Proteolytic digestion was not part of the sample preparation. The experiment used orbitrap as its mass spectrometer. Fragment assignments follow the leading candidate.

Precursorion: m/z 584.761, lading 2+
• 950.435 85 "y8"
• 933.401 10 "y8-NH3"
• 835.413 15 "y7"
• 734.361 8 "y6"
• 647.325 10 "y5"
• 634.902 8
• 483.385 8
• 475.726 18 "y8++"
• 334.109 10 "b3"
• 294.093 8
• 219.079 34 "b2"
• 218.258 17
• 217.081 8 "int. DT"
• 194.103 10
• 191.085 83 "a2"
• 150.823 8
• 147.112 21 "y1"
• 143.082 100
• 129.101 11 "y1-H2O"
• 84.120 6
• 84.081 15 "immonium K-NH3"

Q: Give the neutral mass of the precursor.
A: Using (m/z − 1.00728) × 2, the mass is 1167.507 Da.

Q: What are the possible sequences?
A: SMDTSNKEEK
Assignment confidence: high, 99%
Alternatives: none

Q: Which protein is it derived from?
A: Retinoblastoma-associated protein (RB1, P06400), residues 919 to 928.

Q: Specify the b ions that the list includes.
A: b2 and b3.